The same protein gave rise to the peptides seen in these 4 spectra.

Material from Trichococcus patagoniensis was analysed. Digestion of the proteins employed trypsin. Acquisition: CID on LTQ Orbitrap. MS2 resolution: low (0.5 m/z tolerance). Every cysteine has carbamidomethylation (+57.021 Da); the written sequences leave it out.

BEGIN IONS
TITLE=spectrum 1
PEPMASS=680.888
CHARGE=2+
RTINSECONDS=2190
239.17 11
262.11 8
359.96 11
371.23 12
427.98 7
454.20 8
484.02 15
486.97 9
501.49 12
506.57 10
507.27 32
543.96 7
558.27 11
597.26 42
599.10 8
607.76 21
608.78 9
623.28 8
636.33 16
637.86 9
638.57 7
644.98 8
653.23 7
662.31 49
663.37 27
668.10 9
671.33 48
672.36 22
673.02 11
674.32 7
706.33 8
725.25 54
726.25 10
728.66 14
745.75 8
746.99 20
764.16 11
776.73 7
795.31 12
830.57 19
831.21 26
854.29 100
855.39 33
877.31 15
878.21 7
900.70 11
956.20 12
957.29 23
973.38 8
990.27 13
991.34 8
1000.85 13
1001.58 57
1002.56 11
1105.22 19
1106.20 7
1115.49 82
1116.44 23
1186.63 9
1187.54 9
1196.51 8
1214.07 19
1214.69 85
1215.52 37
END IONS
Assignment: VRDILQEFNVK - almost certain
Peak assignments:
* 239.17 = b2-NH3
* 359.96 = y3
* 371.23 = b3
* 427.98 = b7^2
* 484.02 = b4
* 507.27 = y4
* 597.26 = b5
* 636.33 = y5
* 725.25 = b6
* 726.25 = b6+i
* 764.16 = y6
* 854.29 = b7
* 855.39 = b7+i
* 877.31 = y7
* 878.21 = y7+i
* 973.38 = y8-NH3 or a8
* 990.27 = y8
* 991.34 = y8+i
* 1001.58 = b8
* 1002.56 = b8+i
* 1115.49 = b9
* 1116.44 = b9+i
* 1196.51 = b10-H2O
* 1214.69 = b10
* 1215.52 = b10+i

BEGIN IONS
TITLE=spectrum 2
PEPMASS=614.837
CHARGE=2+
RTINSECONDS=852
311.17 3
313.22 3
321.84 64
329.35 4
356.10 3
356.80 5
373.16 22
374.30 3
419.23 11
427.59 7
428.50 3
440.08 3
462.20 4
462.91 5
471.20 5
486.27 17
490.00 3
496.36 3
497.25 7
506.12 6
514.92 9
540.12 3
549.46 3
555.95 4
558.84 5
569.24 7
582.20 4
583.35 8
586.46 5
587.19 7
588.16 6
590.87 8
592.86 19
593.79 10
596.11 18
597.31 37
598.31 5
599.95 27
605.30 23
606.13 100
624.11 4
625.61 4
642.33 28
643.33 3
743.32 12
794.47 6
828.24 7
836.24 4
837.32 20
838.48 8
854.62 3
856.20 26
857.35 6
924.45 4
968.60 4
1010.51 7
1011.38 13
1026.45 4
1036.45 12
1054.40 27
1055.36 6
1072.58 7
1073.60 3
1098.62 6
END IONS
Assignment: LSSSPDRIPTR - almost certain
Peak assignments:
* 321.84 = y5^2
* 356.10 = y3-NH3
* 373.16 = y3
* 374.30 = y3+i
* 471.20 = y8^2
* 486.27 = y4
* 514.92 = y9^2
* 569.24 = b6-H2O
* 587.19 = b6
* 606.13 = prec-H2O^2
* 642.33 = y5
* 643.33 = y5+i
* 743.32 = b7
* 837.32 = y7-NH3
* 838.48 = y7-NH3+i
* 924.45 = y8-NH3
* 1010.51 = y9-H2O
* 1011.38 = y9-NH3
* 1026.45 = a10
* 1036.45 = b10-H2O
* 1054.40 = b10
* 1055.36 = b10+i

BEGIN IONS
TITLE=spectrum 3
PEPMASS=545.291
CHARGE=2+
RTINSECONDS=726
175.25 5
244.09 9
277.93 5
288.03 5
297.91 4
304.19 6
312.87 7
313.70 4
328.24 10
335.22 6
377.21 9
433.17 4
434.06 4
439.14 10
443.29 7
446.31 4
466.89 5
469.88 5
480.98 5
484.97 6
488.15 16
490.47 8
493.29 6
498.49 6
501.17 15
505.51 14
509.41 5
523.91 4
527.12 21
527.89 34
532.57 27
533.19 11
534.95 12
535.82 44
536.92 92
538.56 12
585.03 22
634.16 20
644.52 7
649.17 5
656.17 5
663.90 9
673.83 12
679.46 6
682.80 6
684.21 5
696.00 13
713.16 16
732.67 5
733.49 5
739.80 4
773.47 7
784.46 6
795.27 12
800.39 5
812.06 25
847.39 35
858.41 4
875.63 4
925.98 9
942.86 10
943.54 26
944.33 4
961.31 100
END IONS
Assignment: KNNVEQVMK - almost certain
Peak assignments:
* 277.93 = y2
* 377.21 = y3
* 439.14 = b4-NH3
* 488.15 = y4-NH3
* 535.82 = prec-H2O^2
* 585.03 = b5
* 634.16 = y5
* 713.16 = b6
* 795.27 = b7-NH3
* 812.06 = b7
* 847.39 = y7
* 961.31 = y8

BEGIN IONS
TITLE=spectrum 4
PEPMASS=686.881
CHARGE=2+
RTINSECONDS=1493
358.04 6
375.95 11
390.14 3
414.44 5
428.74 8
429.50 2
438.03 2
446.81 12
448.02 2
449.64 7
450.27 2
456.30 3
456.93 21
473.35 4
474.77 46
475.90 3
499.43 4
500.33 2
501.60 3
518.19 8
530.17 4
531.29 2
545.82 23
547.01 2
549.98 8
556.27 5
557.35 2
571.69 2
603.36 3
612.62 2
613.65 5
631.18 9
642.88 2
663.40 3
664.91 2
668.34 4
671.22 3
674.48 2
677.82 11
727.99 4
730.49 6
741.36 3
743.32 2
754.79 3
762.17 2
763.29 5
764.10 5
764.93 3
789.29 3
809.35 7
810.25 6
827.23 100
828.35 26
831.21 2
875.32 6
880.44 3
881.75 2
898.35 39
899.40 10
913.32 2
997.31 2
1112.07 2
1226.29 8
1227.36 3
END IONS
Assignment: (pyro)-QYTVAPVIKNEK - almost certain
Peak assignments:
* 358.04 = b3-H2O
* 375.95 = b3
* 390.14 = y3
* 446.81 = a4
* 449.64 = y8^2
* 456.93 = b4-H2O
* 474.77 = b4
* 475.90 = b4+i
* 545.82 = b5
* 547.01 = b5+i
* 549.98 = y10^2
* 631.18 = y5
* 677.82 = prec-H2O^2
* 809.35 = y7-H2O
* 827.23 = y7
* 828.35 = y7+i
* 880.44 = y8-H2O
* 898.35 = y8
* 899.40 = y8+i

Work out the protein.
23S rRNA m(5)U-1939 methyltransferase (C8U37_10689, A0A2T5IMB5).

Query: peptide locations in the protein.
QYTVAPVIKNEK (4-15), LSSSPDRIPTR (69-79), KNNVEQVMK (104-112), VRDILQEFNVK (181-191).

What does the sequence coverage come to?
9%, that is 43 of 460 residues.